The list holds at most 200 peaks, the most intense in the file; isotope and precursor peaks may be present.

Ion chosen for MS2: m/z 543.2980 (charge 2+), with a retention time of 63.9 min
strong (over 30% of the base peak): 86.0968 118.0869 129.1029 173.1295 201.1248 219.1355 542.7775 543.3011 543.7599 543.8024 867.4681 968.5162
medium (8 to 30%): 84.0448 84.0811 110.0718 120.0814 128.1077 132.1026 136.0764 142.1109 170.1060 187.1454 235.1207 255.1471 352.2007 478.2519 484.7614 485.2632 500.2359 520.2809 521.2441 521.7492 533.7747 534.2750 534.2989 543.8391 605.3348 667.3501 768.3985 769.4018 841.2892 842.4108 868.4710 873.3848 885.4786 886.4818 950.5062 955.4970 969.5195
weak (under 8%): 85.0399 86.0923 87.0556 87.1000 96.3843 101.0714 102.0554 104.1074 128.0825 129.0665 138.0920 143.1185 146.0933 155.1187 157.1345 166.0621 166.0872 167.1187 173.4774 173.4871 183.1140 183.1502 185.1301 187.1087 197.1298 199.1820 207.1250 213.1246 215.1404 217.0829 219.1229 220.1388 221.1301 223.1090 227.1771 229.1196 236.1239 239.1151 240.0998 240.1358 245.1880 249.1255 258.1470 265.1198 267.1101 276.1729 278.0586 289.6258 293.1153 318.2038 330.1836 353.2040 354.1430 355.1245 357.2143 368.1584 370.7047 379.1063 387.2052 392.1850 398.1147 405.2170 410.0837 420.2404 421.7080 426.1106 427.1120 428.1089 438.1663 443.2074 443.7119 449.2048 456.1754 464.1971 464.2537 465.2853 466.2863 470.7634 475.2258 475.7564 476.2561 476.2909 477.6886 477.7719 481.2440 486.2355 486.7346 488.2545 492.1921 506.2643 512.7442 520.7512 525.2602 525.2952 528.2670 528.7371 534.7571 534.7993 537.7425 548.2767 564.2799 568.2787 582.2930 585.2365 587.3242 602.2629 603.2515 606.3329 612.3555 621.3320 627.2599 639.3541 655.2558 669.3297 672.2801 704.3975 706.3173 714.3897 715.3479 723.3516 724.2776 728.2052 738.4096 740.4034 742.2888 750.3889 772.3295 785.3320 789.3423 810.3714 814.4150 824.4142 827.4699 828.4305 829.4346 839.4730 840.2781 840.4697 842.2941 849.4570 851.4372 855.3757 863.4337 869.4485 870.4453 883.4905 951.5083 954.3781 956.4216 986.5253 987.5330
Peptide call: VTFKEYVTV
Estimated confidence: 99%
Chemical formula: C52H80N10O15; Calculated monoisotopic mass: 1084.5805 Da; Mass error: +0.9 ppm; Share of listed intensity explained: 47%; Cleavages seen: 8 of 8; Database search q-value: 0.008; Protein match: E3 SUMO-protein ligase CBX4 (CBX4, O00257); Position in protein: 552-560; Organism: Homo sapiens; Observed mass: 1084.581 Da; Order not shown by the fragments: none
Ion assignments:
m/z 84.0448: Imm-E-H2O
m/z 84.0811: Imm-K-NH3
m/z 102.0554: Imm-E
m/z 118.0869: y1
m/z 120.0814: Imm-F
m/z 136.0764: Imm-Y
m/z 173.1295: a2
m/z 183.1140: b2-H2O
m/z 201.1248: b2
m/z 219.1355: y2
m/z 220.1388: y2 13C
m/z 221.1301: int. TF-CO
m/z 240.1358: int. KE-H2O
m/z 249.1255: int. TF
m/z 258.1470: int. KE
m/z 265.1198: int. EY-CO
m/z 276.1729: int. FK
m/z 293.1153: int. EY
m/z 318.2038: y3
m/z 330.1836: b3-H2O
m/z 387.2052: int. FKE-H2O
m/z 392.1850: int. EYV
m/z 405.2170: int. FKE
m/z 475.7564: b8-H2O²⁺
m/z 476.2561: b8-H2O²⁺ 13C
m/z 476.2909: b4
m/z 484.7614: b8²⁺
m/z 485.2632: b8²⁺ 13C
m/z 506.2643: int. TFKE
m/z 520.2809: int. KEYV
m/z 534.2989: p-H2O²⁺
m/z 534.7993: p-H2O²⁺ 13C
m/z 543.3011: p²⁺
m/z 543.8024: p²⁺ 13C
m/z 568.2787: int. FKEY
m/z 587.3242: b5-H2O
m/z 605.3348: b5
m/z 606.3329: b5 13C
m/z 738.4096: y6
m/z 740.4034: a6
m/z 750.3889: b6-H2O
m/z 768.3985: b6
m/z 769.4018: b6 13C
m/z 839.4730: a7
m/z 840.4697: a7 13C
m/z 849.4570: b7-H2O
m/z 867.4681: b7
m/z 868.4710: b7 13C
m/z 885.4786: y7
m/z 886.4818: y7 13C
m/z 950.5062: b8-H2O
m/z 951.5083: b8-H2O 13C
m/z 968.5162: b8
m/z 969.5195: b8 13C
m/z 986.5253: y8
m/z 987.5330: y8 13C

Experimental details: organism=Homo sapiens. The sample: run type: fraction series; strain: SK-N-MC expressing HLA-A*02:01; material: cells; health: Ewing sarcoma; treatment: interferon gamma; dose: 100 IU/mL; time: 24 h; extract: HLA class I peptides (bb7.2 immunoprecipitation); fraction: 2. There was no protease digestion in this experiment. Peptides were fragmented with HCD and the spectra were recorded on Orbitrap Fusion.